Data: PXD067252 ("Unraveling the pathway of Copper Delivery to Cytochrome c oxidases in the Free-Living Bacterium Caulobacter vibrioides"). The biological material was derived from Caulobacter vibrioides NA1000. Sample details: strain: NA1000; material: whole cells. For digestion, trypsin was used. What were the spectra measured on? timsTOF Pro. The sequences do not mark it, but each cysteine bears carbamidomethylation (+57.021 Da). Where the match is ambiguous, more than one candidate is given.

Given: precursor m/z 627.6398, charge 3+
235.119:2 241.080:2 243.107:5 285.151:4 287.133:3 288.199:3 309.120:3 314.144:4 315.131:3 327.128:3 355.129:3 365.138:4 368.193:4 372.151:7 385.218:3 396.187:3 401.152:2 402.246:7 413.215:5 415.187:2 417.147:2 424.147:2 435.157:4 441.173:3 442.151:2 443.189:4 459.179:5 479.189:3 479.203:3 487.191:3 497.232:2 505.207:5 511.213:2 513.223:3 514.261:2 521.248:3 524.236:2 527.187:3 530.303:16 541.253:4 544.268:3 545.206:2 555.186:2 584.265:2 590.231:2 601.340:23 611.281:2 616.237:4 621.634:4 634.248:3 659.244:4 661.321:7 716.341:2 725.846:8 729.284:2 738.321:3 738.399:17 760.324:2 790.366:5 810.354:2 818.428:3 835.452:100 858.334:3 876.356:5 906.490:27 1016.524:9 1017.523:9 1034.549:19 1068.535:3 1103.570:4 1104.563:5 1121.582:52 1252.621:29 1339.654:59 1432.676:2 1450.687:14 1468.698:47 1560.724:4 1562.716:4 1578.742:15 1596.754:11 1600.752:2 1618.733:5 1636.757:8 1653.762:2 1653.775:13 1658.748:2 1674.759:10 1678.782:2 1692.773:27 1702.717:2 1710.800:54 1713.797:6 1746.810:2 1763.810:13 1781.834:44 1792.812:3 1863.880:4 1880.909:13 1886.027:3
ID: VAGGQESMSQAPHAQNLR
Certainty: 0.99
Competing matches: none
PTMs: none | Formula: C76H125N27O27S | Monoisotopic mass: 1879.8959 Da | Precursor error: +0.9 ppm | Matched intensity: 79% | Bonds covered: 15 of 17 | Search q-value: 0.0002 | Protein match: Acetyl-CoA acetyltransferase (CCNA_00544, A0A0H3C5Q0) | Protein positions: 111-128 | Protein's organism: Caulobacter vibrioides
Annotation: [(402.246, "y3"), (530.303, "y4"), (601.340, "y5"), (738.399, "y6"), (835.452, "y7"), (906.490, "y8"), (1034.549, "y9"), (1121.582, "y10"), (1252.621, "y11"), (1339.654, "y12"), (1468.698, "y13"), (1596.754, "y14"), (1653.775, "y15"), (1710.800, "y16"), (1781.834, "y17"), (413.215, "b5"), (760.324, "b8"), (385.218, "y3-NH3"), (818.428, "y7-NH3"), (1017.523, "y9-NH3"), (1103.570, "y10-H2O"), (1104.563, "y10-NH3"), (661.321, "y12-H2O++"), (1450.687, "y13-H2O"), (725.846, "y13-H2O++"), (1578.742, "y14-H2O"), (790.366, "y14-NH3++"), (1636.757, "y15-NH3"), (1692.773, "y16-H2O"), (1763.810, "y17-H2O"), (396.187, "b5-NH3"), (611.281, "b7-H2O"), (621.634, "precursor-H2O+++"), (1880.909, "precursor"), (235.119, "internal PH"), (243.107, "internal QN"), (287.133, "internal SQA"), (314.144, "internal AQN"), (315.131, "internal GQE"), (372.151, "internal GGQE"), (435.157, "internal ESMS")]